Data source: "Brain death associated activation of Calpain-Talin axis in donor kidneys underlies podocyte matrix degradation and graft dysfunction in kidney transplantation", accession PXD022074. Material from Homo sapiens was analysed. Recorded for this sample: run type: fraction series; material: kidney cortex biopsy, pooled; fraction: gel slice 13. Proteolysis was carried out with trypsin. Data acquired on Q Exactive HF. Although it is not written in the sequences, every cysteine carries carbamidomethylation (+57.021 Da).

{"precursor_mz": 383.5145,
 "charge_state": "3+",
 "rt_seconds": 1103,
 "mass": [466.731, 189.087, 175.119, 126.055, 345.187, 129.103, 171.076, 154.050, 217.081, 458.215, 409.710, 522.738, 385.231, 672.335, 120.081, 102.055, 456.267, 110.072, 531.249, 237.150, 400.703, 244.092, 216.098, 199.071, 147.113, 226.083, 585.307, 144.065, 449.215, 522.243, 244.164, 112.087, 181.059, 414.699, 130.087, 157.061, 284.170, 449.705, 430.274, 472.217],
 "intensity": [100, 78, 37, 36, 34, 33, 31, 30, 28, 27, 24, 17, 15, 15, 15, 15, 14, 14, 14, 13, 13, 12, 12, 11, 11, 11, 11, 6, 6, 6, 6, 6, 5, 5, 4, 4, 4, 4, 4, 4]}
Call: SENESEAARR
Confidence in the match: 99%
Also possible: none close
Mods: none; Formula: C43H73N17O20; Calculated mass: 1147.5218 Da; Precursor mass error: -0.1 ppm; Bonds covered: 6 of 9; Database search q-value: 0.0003; Protein: Vacuolar protein sorting-associated protein 4B (VPS4B, O75351); Neutral mass: 1147.522 Da; Residues whose order the peaks leave open: S5-E6, A7-R9
Fragment assignments:
immonium E 102.055
immonium R-NH3 112.087
y1+ 175.119
a2+ 189.087
b2-H2O+ 199.071
internal EN-CO 216.098
b2+ 217.081
internal EN-H2O 226.083
y4++ 237.150
internal EN 244.092
y6++ 345.187
y3-NH3+ 385.231
y7-H2O++ 400.703
y7++ 409.710
y4-NH3+ 456.267
y8-NH3++ 458.215
y8++ 466.731
y9-H2O++ 522.243
y9-NH3++ 522.738
y9++ 531.249
y5-NH3+ 585.307
y6-NH3+ 672.335